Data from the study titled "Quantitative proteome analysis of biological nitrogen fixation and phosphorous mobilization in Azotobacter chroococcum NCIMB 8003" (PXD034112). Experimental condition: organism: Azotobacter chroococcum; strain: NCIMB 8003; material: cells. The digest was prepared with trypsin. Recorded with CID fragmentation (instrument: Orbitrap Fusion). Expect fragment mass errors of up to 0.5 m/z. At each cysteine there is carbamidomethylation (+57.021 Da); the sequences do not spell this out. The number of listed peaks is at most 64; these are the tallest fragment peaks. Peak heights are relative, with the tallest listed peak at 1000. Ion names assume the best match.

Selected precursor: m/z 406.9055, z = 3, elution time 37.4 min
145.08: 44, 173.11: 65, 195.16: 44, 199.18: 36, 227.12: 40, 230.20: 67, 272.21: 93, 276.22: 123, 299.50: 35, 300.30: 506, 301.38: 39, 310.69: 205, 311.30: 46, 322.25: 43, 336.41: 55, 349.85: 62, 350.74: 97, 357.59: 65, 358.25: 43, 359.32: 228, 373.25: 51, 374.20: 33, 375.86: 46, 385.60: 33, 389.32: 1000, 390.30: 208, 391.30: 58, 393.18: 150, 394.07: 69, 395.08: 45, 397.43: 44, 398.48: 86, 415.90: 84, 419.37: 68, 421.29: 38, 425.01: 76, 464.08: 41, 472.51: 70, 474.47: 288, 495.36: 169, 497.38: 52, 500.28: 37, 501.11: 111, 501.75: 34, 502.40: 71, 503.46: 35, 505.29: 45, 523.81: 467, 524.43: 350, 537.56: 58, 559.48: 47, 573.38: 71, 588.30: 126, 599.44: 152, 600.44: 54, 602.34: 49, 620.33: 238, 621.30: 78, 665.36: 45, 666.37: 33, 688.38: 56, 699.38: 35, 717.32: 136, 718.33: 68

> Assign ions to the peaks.
276.22: y2, 389.32: y3, 502.40: y4, 599.44: y5, 300.30: y5++, 495.36: y8++, 559.48: y9++, 230.20: b2, 505.29: b4, 620.33: b5, 310.69: b5++, 717.32: b6, 415.90: b7++, 602.34: b5-H2O, 359.32: b6++ or b3-H2O, 390.30: y3 isotope, 600.44: y5 isotope, 621.30: b5 isotope, 718.33: b6 isotope

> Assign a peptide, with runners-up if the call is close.
1) TKFQDPIITR (confidence 0.99)

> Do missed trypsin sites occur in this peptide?
Count: 1. Location: after K2.

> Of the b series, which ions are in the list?
b2, b4, b5, b6 and b7.

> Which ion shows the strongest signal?
The peak at m/z 389.32 is the ion y3, which here means the last 3 residues (ITR), charge 1+.

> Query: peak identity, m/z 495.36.
The signal at m/z 495.36 corresponds to y8++, namely the last 8 residues (FQDPIITR), charge 2+.